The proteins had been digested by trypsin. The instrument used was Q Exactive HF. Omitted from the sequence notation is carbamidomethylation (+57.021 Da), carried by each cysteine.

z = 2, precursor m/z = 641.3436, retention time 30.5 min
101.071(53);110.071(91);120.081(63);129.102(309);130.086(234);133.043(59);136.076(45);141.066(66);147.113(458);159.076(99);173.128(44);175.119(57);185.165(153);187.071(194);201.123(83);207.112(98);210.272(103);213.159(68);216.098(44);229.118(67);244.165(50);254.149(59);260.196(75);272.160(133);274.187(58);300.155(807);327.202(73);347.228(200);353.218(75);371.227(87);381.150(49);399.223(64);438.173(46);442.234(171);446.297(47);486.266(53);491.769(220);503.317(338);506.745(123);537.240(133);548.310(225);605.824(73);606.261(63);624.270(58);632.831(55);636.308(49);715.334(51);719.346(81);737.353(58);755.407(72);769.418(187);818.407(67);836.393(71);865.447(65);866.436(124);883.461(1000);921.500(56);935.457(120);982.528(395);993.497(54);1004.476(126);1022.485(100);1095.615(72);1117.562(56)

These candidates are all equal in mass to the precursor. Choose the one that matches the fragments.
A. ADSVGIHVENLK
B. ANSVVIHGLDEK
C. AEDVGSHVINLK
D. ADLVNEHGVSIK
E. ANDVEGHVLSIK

Selected: D, ADLVNEHGVSIK.

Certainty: 99%
Marked peaks: 147.113 -> y1 +K, 260.196 -> y2 +I, 347.228 -> y3 +S, 446.297 -> y4 +V, 503.317 -> y5 +G, 769.418 -> y7 +EH, 883.461 -> y8 +N, 442.234 -> y8(2+), 982.528 -> y9 +V, 491.769 -> y9(2+), 1095.615 -> y10 +L, 548.310 -> y10(2+), 605.824 -> y11(2+) +D, 187.071 -> b2 +AD, 300.155 -> b3 +L, 399.223 -> b4 +V, 836.393 -> b8, 935.457 -> b9 +V, 1022.485 -> b10 +S, 129.102 -> y1-18, 130.086 -> y1-17, 865.447 -> y8-18, 866.436 -> y8-17, 1004.476 -> b10-18, 1117.562 -> b11-18, 159.076 -> a2, 272.160 -> a3, 371.227 -> a4, 632.831 -> precursor-17(2+), 173.128 -> internal-SI-28, 185.165 -> internal-LV-28, 201.123 -> internal-SI, 213.159 -> internal-LV, 229.118 -> internal-DL, 327.202 -> internal-LVN, 381.150 -> internal-NEH, 438.173 -> internal-NEHG, 110.071 -> imm. H